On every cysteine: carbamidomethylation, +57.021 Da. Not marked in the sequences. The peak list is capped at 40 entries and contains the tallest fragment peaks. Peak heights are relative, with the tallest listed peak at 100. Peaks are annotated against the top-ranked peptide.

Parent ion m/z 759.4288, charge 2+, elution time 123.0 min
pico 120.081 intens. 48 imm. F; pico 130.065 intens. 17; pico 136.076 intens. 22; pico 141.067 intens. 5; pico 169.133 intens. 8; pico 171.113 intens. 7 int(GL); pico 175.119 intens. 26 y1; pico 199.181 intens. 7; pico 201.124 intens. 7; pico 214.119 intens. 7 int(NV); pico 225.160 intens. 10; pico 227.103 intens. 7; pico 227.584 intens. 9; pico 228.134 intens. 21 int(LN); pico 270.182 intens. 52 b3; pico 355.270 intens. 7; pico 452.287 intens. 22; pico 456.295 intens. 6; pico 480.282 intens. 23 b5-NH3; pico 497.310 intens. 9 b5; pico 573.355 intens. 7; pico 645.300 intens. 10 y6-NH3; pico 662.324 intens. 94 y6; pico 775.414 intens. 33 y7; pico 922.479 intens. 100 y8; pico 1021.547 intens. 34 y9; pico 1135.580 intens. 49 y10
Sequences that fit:
#1 VGLLNVFIPGGFER: 99%
Modified residues: none; Elemental formula: C72H112N18O18; Calculated monoisotopic mass: 1516.8402 Da; Precursor mass error: +1.9 ppm; Cleavages seen: 7 of 13; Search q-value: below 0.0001; Source protein: Cupin 2, conserved barrel domain protein (Pden_3153, A1B6U0); Protein positions: 109-122; Organism: Paracoccus denitrificans; Precursor neutral mass: 1516.843 Da; Residues the ladder does not order: V1-L3, P9-E13

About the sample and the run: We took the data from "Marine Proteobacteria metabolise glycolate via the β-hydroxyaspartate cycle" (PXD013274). The sample comes from Paracoccus denitrificans PD1222. Sample details: strain: PD1222; material: cells; time: mid-exponential phase; extract: SDS lysate, tryptic peptides (SP3). Digestion of the proteins employed trypsin. The instrument was Q Exactive.